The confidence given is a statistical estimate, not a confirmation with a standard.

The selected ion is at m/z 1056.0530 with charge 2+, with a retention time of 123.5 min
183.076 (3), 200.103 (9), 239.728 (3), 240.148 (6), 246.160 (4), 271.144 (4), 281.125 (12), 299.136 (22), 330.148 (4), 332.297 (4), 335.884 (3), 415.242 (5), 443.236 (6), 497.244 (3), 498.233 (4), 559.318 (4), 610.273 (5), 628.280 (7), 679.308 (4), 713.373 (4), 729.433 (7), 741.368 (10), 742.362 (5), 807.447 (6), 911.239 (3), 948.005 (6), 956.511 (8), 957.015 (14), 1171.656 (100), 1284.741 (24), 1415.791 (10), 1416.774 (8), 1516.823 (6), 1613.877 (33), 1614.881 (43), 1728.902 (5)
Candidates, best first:
- AQPSNPTMLPTMIGLLAEAR, 0.90
Modifications: none; Formula: C91H155N25O28S2; Monoisotopic mass: 2110.0915 Da; Precursor mass error: -0.0 ppm; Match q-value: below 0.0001; Observed mass: 2110.091 Da
Matched peaks: 183.08 b2-NH3; 200.10 b2; 246.16 y2; 281.13 internal PSN-H2O; 299.14 internal PSN; 330.15 internal PTM; 415.24 internal MIGL; 443.24 internal PTML; 498.23 b5; 559.32 y5; 628.28 internal PSNPTM; 679.31 b7-NH3; 729.43 y7; 807.45 y15++; 948.01 y18-NH3++; 956.51 y18++; 957.02 y18++ isotope; 1171.66 y11; 1284.74 y12; 1415.79 y13; 1516.82 y14; 1613.88 y15; 1614.88 y15 isotope

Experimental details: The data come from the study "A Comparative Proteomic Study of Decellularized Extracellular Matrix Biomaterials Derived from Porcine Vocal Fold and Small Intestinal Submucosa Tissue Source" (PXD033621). Sample: Sus scrofa. Sample details: material: vocal fold; treatment: decellularized. Enzymatic digestion was performed using trypsin. Instrument | Orbitrap Fusion.